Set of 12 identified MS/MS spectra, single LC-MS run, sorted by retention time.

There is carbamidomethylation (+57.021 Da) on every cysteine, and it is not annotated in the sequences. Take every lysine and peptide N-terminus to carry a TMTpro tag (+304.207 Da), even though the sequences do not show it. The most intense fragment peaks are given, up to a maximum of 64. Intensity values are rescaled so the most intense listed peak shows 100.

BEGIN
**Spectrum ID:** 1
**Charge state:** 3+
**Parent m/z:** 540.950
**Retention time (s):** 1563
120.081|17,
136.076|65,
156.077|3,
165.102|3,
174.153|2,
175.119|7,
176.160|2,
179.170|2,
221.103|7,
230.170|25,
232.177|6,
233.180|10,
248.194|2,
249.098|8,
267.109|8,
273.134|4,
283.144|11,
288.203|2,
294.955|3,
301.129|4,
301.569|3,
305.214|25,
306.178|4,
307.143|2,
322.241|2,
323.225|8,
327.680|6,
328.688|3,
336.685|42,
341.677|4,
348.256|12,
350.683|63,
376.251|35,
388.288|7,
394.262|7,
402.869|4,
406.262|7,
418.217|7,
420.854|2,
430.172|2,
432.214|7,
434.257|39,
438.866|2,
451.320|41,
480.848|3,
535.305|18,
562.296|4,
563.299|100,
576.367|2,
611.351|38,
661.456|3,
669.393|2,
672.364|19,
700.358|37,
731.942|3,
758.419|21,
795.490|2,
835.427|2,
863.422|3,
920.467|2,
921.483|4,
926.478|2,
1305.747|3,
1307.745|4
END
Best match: EEHYFCK
Probability correct: 0.99
Runners-up: n/a
Intensity explained: 67%
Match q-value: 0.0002
Observed mass: 1619.828 Da
Interpreted peaks:
563.299 → b2
136.076 → immonium Y
350.683 → b3 2+
451.320 → y1
434.257 → b1
611.351 → y2
700.358 → b3
305.214 → intact tag
758.419 → y3
672.364 → a3
535.305 → a2
120.081 → immonium F
249.098 → EH-H2O internal
267.109 → EH internal
406.262 → a1
432.214 → b4 2+
273.134 → HY-CO internal
341.677 → b3-H2O 2+
921.483 → y4
306.178 → y2 2+
301.129 → HY internal
863.422 → b4
430.172 → EHY internal
835.427 → a4

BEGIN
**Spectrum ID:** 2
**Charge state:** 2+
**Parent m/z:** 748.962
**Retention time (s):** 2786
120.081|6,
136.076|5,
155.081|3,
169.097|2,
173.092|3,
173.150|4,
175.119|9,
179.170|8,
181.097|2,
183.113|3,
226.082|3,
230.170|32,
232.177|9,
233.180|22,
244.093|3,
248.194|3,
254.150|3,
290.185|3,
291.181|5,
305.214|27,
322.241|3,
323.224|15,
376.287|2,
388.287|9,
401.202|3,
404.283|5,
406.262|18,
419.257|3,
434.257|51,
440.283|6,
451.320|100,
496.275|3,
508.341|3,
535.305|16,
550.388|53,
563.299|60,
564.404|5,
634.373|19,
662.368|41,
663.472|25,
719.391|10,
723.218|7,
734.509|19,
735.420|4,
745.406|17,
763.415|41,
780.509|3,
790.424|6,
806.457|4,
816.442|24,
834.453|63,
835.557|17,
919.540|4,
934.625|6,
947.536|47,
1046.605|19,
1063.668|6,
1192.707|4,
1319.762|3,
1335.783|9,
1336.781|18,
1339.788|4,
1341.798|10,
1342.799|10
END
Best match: EEVTAIVK
Probability correct: 0.99
Runners-up: n/a
Intensity explained: 73%
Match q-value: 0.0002
Observed mass: 1495.909 Da
Interpreted peaks:
451.320 → y1
834.453 → b5
563.299 → b2
550.388 → y2
434.257 → b1
947.536 → b6
763.415 → b4
662.368 → b3
305.214 → intact tag
663.472 → y3
816.442 → b5-H2O
734.509 → y4
634.373 → a3
1046.605 → b7
406.262 → a1
835.557 → y5
745.406 → b4-H2O
535.305 → a2
1063.668 → y7
934.625 → y6
919.540 → a6
806.457 → a5
735.420 → a4
155.081 → TA-H2O internal
401.202 → EVTA internal
173.092 → TA internal

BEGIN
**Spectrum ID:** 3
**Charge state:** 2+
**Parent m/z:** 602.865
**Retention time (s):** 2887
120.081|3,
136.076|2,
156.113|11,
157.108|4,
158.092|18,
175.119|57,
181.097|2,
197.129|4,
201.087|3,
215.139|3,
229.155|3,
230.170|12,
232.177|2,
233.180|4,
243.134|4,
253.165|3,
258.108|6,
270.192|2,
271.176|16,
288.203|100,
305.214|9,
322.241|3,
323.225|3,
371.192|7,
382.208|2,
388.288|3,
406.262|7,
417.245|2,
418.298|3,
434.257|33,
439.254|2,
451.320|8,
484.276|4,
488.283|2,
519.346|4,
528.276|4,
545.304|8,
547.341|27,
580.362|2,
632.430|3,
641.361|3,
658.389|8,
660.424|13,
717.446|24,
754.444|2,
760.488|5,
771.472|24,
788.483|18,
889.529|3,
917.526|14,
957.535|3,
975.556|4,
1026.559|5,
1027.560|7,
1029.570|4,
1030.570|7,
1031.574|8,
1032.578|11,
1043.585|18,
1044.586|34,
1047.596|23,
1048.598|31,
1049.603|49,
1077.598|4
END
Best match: ELLGAELR
Probability correct: 0.99
Runners-up: n/a
Intensity explained: 60%
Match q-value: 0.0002
Source protein: Arf-GAP with GTPase, ANK repeat and PH domain-containing protein 2 (Agap2, Q8CGU4)
Protein positions: 373-380
Observed mass: 1203.715 Da
Interpreted peaks:
288.203 → y2
175.119 → y1
434.257 → b1
547.341 → b2
717.446 → b4
771.472 → y7
158.092 → y1-NH3
788.483 → b5
271.176 → y2-NH3
917.526 → b6
660.424 → b3
305.214 → intact tag
658.389 → y6
545.304 → y5
406.262 → a1
371.192 → LGAE internal
258.108 → GAE internal
760.488 → a5
157.108 → y1-H2O
243.134 → EL internal
528.276 → y5-NH3
519.346 → a2
201.087 → AE internal
632.430 → a3
889.529 → a6
641.361 → y6-NH3
215.139 → EL-CO internal
270.192 → y2-H2O
488.283 → y4
417.245 → y3
754.444 → y7-NH3

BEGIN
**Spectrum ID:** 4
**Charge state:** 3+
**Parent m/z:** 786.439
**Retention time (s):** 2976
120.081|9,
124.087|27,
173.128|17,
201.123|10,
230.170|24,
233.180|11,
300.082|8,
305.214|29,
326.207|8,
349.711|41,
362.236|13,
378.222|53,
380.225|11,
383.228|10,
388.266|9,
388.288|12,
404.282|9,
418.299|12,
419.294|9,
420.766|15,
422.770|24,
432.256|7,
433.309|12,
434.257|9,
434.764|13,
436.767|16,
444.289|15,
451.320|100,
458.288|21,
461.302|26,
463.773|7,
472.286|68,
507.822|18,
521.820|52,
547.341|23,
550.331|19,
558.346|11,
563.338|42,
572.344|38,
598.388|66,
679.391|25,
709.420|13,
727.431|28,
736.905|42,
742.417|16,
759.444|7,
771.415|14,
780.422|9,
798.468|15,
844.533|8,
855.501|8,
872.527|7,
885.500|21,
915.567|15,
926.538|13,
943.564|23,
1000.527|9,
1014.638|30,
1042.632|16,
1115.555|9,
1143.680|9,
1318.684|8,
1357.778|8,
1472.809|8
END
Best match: RPSNLAVTVDDSAEFK
Probability correct: 0.99
Runners-up: n/a
Intensity explained: 65%
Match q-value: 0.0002
Observed mass: 2356.295 Da
Interpreted peaks:
451.320 → y1
472.286 → b6 2+
598.388 → y2
521.820 → b7 2+
736.905 → b11 2+
563.338 → b8-H2O 2+
572.344 → b8 2+
1014.638 → a7
305.214 → intact tag
727.431 → y3
679.391 → b10 2+
943.564 → b6
885.500 → y5
173.128 → VT-CO internal
742.417 → b4-NH3
436.767 → b5 2+
1042.632 → b7
915.567 → a6
798.468 → y4
771.415 → b12-H2O 2+
709.420 → y3-H2O
926.538 → b6-NH3
433.309 → y1-H2O
380.225 → b4 2+
201.123 → VT internal
1143.680 → b8
780.422 → b12 2+
1115.555 → y7
1000.527 → y6
120.081 → immonium F
1357.778 → b10
1472.809 → b11
855.501 → b5-NH3
844.533 → a5
759.444 → b4
872.527 → b5
463.773 → b6-NH3 2+

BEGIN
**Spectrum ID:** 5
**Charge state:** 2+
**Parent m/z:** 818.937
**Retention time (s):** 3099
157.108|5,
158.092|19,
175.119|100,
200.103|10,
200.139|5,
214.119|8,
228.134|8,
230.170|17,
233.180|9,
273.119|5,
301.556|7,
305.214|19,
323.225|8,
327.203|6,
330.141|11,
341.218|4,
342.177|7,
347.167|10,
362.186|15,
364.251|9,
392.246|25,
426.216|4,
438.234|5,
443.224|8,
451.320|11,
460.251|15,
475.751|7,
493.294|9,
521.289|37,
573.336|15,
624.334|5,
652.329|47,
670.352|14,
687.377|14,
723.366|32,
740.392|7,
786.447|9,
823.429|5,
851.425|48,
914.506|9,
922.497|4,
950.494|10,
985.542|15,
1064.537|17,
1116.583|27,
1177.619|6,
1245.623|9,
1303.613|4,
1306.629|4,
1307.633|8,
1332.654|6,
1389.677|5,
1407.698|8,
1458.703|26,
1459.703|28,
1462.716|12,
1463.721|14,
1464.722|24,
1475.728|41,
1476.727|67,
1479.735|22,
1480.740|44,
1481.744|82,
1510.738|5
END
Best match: SEMAQVNLLGDR
Probability correct: 0.99
Runners-up: n/a
Intensity explained: 55%
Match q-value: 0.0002
Source protein: Peptide-N(4)-(N-acetyl-beta-glucosaminyl)asparagine amidase (Ngly1, Q5XI55)
Protein positions: 584-595
Observed mass: 1635.859 Da
Interpreted peaks:
175.119 → y1
851.425 → b5
652.329 → b3
521.289 → b2
723.366 → b4
1116.583 → y10
392.246 → b1
158.092 → y1-NH3
305.214 → intact tag
1064.537 → b7
573.336 → y5
985.542 → y9
460.251 → y4
670.352 → y6-NH3
687.377 → y6
330.141 → y3-NH3
347.167 → y3
950.494 → b6
200.103 → AQ internal
364.251 → a1
493.294 → a2
786.447 → y7
914.506 → y8
1245.623 → y11
228.134 → QV internal
214.119 → VN internal
443.224 → y4-NH3
342.177 → QVN internal
327.203 → VNL internal
1177.619 → b8
157.108 → y1-H2O
823.429 → a5
624.334 → a3
273.119 → y2-NH3
200.139 → QV-CO internal
922.497 → a6
341.218 → NLL internal

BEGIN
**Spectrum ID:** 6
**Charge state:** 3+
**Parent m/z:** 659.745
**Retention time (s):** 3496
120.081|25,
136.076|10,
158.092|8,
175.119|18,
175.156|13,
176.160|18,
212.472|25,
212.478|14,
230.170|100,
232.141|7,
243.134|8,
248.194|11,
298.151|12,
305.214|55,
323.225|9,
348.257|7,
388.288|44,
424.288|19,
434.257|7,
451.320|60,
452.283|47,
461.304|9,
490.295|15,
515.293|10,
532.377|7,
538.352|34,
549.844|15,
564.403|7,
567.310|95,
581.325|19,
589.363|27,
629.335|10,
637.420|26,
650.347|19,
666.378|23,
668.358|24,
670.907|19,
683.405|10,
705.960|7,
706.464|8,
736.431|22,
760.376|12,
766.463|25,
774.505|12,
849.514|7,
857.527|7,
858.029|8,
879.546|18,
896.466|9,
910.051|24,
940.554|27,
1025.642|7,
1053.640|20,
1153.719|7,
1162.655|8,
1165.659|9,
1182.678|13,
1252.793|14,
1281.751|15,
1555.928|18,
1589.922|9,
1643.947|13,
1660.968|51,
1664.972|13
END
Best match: FDVKIEVKS
Probability correct: 0.99
Runners-up: n/a
Intensity explained: 34%
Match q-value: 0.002
Source protein: Sodium/potassium-transporting ATPase subunit beta-1 (Atp1b1, P07340)
Protein positions: 296-304
Observed mass: 1976.213 Da
Interpreted peaks:
567.310 → b2
305.214 → intact tag
452.283 → b1
538.352 → y2
637.420 → y3
766.463 → y4
120.081 → immonium F
666.378 → b3
424.288 → a1
670.907 → b6 2+
879.546 → y5
549.844 → b4 2+
774.505 → VKIE internal
706.464 → y7 2+ 13C
705.960 → y7 2+

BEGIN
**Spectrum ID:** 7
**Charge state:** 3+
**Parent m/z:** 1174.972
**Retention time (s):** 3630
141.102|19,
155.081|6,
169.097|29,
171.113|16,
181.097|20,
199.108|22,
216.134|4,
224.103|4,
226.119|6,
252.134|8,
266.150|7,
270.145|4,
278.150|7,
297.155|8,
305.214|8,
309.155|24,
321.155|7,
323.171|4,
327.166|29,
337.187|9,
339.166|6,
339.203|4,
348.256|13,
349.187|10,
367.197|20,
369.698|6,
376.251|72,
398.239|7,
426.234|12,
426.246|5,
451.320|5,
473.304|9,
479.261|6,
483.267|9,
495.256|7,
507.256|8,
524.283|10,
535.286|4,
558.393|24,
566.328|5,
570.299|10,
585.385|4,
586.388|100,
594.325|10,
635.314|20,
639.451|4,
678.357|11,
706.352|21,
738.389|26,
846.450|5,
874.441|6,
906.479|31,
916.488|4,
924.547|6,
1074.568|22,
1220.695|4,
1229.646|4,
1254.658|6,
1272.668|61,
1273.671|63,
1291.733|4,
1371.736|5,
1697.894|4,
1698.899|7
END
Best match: APLPPSGPAQAPAPTPAPTQVPTPAPAPASGPGPR
Probability correct: 0.90
Runners-up: n/a
Intensity explained: 84%
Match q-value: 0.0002
Source protein: Contactin-associated protein 1 (Cntnap1, P97846)
Protein positions: 1333-1367
Observed mass: 3521.894 Da
Interpreted peaks:
586.388 → b3
376.251 → b1
1273.671 → y14 13C
1272.668 → y14
906.479 → y10
327.166 → PTQ internal
169.097 → PA internal
738.389 → y8
558.393 → a3
309.155 → GPGP internal
199.108 → PT internal
1074.568 → y12
367.197 → PAPT internal
181.097 → PT-H2O internal
141.102 → PA-CO internal
171.113 → PT-CO internal
348.256 → a1
426.234 → PTQV internal
570.299 → y6
594.325 → PAPTQV internal
483.267 → y5
337.187 → APAP internal
473.304 → b2
252.134 → PGP internal
297.155 → PAQ internal
305.214 → intact tag
507.256 → PPSGPA internal
1698.899 → y18 13C
495.256 → PAPTQ internal
266.150 → PAP internal
924.547 → b7
369.698 → y8 2+
155.081 → GP internal
1254.658 → y14-H2O
339.166 → PPSG internal
226.119 → GPA internal
426.246 → y4
1371.736 → y15
1291.733 → b11
1220.695 → b10
270.145 → APT internal
535.286 → PAPTPA internal
1697.894 → y18

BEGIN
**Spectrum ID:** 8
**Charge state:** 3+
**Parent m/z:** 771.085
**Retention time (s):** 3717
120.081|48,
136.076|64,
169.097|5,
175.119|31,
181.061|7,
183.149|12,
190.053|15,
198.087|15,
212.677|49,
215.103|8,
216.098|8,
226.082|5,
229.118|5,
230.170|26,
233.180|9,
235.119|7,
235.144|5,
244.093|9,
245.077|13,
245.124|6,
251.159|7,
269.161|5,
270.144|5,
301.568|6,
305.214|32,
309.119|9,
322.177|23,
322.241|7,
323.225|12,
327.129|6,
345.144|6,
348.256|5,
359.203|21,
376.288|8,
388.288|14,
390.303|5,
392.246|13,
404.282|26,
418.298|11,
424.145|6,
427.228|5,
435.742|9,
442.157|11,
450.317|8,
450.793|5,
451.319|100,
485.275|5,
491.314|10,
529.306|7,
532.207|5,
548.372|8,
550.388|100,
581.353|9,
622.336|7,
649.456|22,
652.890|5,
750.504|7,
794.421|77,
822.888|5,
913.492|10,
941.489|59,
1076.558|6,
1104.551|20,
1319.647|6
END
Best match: VSTSDFYVDENTVVK
Probability correct: 0.99
Runners-up: n/a
Intensity explained: 60%
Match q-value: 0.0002
Source protein: Serpin family A member 4 (Serpina4, A0ABK0LIE8)
Protein positions: 255-269
Observed mass: 2310.233 Da
Interpreted peaks:
451.319 → y1
550.388 → y2
794.421 → b5
136.076 → immonium Y
941.489 → b6
120.081 → immonium F
305.214 → intact tag
404.282 → b1
649.456 → y3
1104.551 → b7
198.087 → NT-H2O internal
245.077 → DE internal
913.492 → a6
491.314 → b2
244.093 → EN internal
215.103 → VD internal
376.288 → a1
216.098 → NT internal
750.504 → y4
1076.558 → a7
226.082 → EN-H2O internal

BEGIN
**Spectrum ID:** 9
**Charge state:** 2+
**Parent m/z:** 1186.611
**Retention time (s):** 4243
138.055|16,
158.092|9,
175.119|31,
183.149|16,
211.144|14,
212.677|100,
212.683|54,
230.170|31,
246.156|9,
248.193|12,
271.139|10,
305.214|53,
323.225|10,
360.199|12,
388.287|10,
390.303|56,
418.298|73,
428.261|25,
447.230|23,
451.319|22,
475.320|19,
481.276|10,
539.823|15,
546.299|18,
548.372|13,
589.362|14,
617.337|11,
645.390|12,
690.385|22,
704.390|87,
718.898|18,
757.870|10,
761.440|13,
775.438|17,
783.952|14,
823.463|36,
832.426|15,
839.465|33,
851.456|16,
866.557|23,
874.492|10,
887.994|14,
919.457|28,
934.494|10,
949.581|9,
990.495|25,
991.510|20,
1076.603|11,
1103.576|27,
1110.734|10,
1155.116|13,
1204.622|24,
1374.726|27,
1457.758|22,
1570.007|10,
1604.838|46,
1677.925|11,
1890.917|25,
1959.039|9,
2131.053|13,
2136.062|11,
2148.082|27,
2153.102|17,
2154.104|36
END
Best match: LGNDFM[+15.9949]GLTLASSQAVSNAR
Probability correct: 0.99
Runners-up: n/a
Intensity explained: 49%
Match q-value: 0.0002
Observed mass: 2371.207 Da
Interpreted peaks:
704.390 → b4
418.298 → b1
390.303 → a1
305.214 → intact tag
1604.838 → y16-CH4SO
823.463 → a5
175.119 → y1
919.457 → y9
1374.726 → y14
1103.576 → y11
990.495 → y10
1890.917 → y19-CH4SO
1204.622 → y12
447.230 → y4
991.510 → b7-CH4SO
475.320 → b2
546.299 → y5
851.456 → b5
832.426 → y8
589.362 → b3
360.199 → y3
617.337 → y6
934.494 → b6-CH4SO
158.092 → y1-NH3
246.156 → y2

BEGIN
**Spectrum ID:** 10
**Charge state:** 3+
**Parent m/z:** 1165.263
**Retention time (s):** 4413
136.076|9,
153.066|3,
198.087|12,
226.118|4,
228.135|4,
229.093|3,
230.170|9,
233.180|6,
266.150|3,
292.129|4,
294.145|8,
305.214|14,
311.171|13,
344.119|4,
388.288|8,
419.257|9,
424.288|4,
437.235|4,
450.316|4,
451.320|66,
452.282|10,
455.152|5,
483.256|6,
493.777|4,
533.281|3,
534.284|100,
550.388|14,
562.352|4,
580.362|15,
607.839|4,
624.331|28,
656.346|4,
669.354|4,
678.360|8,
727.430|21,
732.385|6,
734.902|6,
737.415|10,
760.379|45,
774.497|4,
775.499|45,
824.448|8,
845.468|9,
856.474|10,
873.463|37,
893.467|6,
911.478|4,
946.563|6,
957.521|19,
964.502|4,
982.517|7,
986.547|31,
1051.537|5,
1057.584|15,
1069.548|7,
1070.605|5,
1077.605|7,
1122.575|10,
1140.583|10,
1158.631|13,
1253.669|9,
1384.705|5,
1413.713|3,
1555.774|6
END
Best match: NDPEILAM[+15.9949]TNLVSAYQNNDITEFEK
Probability correct: 0.98
Runners-up: n/a
Intensity explained: 56%
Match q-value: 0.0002
Source protein: COP9 signalosome complex subunit 2 (Cops2, P61203)
Protein positions: 304-328
Observed mass: 3492.767 Da
Interpreted peaks:
534.284 → b2
451.320 → y1
760.379 → b4
873.463 → b5
986.547 → b6
727.430 → y3
957.521 → y5
580.362 → y2
1057.584 → b7
305.214 → intact tag
856.474 → y4
136.076 → immonium Y
419.257 → b1
845.468 → a5
732.385 → a4
1070.605 → y6
344.119 → NND internal
562.352 → y2-H2O
228.135 → NL internal
292.129 → YQ internal
229.093 → NN internal
1413.713 → y9

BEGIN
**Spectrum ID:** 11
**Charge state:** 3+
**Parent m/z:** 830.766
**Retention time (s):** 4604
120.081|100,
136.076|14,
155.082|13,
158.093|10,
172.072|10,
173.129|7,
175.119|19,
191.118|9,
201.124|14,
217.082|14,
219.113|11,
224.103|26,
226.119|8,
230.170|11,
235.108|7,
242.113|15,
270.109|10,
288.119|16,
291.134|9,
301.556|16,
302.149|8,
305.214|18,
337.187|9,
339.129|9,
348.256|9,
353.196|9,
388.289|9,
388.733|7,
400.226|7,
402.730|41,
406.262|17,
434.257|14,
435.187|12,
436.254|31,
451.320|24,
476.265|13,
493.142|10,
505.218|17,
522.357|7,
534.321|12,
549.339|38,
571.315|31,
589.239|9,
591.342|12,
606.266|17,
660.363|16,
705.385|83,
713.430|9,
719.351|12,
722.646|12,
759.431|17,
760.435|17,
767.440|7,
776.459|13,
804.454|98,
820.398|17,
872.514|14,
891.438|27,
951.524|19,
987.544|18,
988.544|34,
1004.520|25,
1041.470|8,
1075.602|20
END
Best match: TQGNVFATDAILATLM[+15.9949]SCTR
Probability correct: 0.90
Runners-up: n/a
Intensity explained: 46%
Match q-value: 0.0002
Source protein: Eukaryotic translation initiation factor 3 subunit D (Eif3d, Q6AYK8)
Protein positions: 241-260
Observed mass: 2489.276 Da
Interpreted peaks:
120.081 → immonium F
804.454 → b5
705.385 → b4
891.438 → y8-CH4SO
1004.520 → y9-CH4SO
951.524 → b6
175.119 → y1
305.214 → intact tag
820.398 → y7-CH4SO
505.218 → y4-H2O
406.262 → b1
606.266 → y5-CH4SO
288.119 → ATD internal
776.459 → a5
534.321 → b2
719.351 → y6-CH4SO
591.342 → b3
435.187 → FATD internal
158.093 → y1-NH3
270.109 → ATD-H2O internal

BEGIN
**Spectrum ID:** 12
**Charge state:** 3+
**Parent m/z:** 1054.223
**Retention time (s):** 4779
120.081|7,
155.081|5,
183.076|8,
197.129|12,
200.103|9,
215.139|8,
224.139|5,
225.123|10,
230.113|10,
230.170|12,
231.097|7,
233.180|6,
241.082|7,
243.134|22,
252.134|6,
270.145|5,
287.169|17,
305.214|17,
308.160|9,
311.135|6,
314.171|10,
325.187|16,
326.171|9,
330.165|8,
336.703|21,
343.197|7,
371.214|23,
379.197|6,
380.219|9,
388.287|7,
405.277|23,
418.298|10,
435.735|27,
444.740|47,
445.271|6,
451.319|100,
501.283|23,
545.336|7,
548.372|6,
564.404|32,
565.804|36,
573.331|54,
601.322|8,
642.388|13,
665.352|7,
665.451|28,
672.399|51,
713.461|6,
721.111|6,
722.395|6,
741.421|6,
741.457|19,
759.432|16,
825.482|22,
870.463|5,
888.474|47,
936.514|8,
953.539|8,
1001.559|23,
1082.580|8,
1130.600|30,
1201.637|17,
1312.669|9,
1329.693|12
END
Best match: M[+15.9949]GQVSELEAQLTQLTEEQCTLK
Probability correct: 0.90
Runners-up: n/a
Intensity explained: 51%
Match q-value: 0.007
Source protein: Golgin subfamily A member 4 (Golga4, Q5U4E6)
Protein positions: 1309-1330
Observed mass: 3159.647 Da
Interpreted peaks:
451.319 → y1
573.331 → b3-CH4SO
672.399 → b4-CH4SO
888.474 → b6-CH4SO
564.404 → y2
1130.600 → b8-CH4SO
665.451 → y3
1001.559 → b7-CH4SO
825.482 → y4
305.214 → intact tag
1201.637 → b9-CH4SO
759.432 → b5-CH4SO
325.187 → QLT-H2O internal
1329.693 → b10-CH4SO
314.171 → LEA internal
1312.669 → y8
953.539 → y5
936.514 → y5-NH3
330.165 → SEL internal
1082.580 → y6
343.197 → QLT internal
445.271 → b2-CH4SO

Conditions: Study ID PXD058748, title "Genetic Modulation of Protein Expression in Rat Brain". The biological source of the sample is Rattus norvegicus. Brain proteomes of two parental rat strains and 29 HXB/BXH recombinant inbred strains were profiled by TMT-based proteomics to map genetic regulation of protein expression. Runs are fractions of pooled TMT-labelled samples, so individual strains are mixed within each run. Proteins were digested with trypsin. Which instrument and fragmentation? Orbitrap Fusion and HCD.